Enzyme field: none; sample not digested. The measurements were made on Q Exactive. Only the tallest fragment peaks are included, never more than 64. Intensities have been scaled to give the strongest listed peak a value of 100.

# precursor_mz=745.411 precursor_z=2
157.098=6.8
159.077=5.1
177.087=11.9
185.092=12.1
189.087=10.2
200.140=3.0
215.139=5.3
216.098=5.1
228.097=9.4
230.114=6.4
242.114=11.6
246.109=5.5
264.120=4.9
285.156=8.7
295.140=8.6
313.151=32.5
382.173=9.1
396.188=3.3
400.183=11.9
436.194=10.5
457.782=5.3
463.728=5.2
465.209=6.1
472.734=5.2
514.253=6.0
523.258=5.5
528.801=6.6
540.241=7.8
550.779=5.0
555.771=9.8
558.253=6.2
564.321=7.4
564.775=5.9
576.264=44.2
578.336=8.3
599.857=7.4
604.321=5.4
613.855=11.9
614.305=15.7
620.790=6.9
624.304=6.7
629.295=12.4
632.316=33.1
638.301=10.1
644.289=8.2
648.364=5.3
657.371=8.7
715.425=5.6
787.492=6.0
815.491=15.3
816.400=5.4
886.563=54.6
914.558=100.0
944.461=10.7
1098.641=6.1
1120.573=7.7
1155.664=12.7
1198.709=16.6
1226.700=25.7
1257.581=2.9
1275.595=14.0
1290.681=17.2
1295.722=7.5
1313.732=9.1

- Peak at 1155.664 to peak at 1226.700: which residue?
  Observed difference: 71.036. Matching residue: alanine (A). Residue mass: 71.037.

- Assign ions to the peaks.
  y2 +TG 177.087 | y3 +S 264.120 | y7 576.264 | y12 1120.573 | y14 +GL 1290.681 | b2 +AK 200.140 | b8 815.491 | b9 +V 914.558 | b9^2+ 457.782 | b11 +PS 1098.641 | b12 +G 1155.664 | b12^2+ 578.336 | b13 +A 1226.700 | b13^2+ 613.855 | b14 +S 1313.732 | b14^2+ 657.371 | y2-18 159.077 | y3-18 246.109 | y7-18 558.253 | b14-18 1295.722 | b14-18^2+ 648.364 | a8 787.492 | a9 886.563 | a13 1198.709 | int(PS-28) 157.098 | int(PS) 185.092 | int(ST) 189.087 | int(SGA) 216.098 | int(PSG) 242.114 | int(PSGA) 313.151 | int(PSGAS) 400.183

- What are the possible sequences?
  AKGLFRAAVPSGASTG - 99%

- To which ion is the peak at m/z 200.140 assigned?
  m/z 200.140 is assigned as b2, that is, the first 2 residues (AK), charge 1+.

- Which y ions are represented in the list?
  y2, y3, y7, y12 and y14.